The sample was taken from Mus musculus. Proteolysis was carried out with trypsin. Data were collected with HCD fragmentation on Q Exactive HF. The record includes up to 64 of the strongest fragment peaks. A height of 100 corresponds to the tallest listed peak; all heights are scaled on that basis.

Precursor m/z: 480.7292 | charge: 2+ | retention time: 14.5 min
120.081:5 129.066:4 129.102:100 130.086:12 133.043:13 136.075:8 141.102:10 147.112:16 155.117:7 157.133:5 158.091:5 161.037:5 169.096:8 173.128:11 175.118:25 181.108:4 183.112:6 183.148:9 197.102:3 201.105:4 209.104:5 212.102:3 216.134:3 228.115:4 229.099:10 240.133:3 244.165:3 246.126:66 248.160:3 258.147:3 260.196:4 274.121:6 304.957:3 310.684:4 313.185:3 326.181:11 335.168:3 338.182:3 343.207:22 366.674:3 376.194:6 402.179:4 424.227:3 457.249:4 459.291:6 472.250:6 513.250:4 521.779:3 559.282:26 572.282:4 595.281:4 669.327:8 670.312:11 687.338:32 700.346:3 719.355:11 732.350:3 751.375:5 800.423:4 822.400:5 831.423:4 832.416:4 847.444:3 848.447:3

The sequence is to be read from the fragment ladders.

Since the precursor at m/z 480.7292 has charge 2+, its neutral mass is 959.444 Da.

y ladder from the C-terminus, baseline water + proton = 19.018:
y1 175.118: +156.100 = R
y3 343.207: +168.089 = a gap that fits A + P (order open)
y4 472.250: +129.043 = E
y5 559.282: +87.032 = S
y6 687.338: +128.056 = Q
y7 800.423: +113.085 = L/I
Gap between the last y ion and the whole peptide (MH+): 160.03 = C(+57.02)

b series, N-terminal residue first, counted from a proton (1.007):
b2 274.121: +273.114 = a gap that fits C(+57.02) + L/I, or S + W (order open)
b3 402.179: +128.058 = Q

So far the sequence reads C[Carbamidomethyl]LQSE{168.089}R, with masses in place of the unread parts. I and L are not distinguished.

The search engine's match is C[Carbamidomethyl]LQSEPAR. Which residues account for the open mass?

The gap of 168.089 is PA, calculated 168.090.
Whole peptide: calculated 959.449 Da, measured 959.444.

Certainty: 0.99
Assignments: 175.118 = y1; 343.207 = y3; 472.250 = y4; 559.282 = y5; 687.338 = y6; 800.423 = y7; 274.121 = b2; 402.179 = b3; 158.091 = y1-NH3; 326.181 = y3-NH3; 228.115 = y4-NH3++; 669.327 = y6-H2O; 670.312 = y6-NH3; 335.168 = y6-H2O++; 133.043 = a1; 246.126 = a2; 141.102 = internal PA-CO; 169.096 = internal PA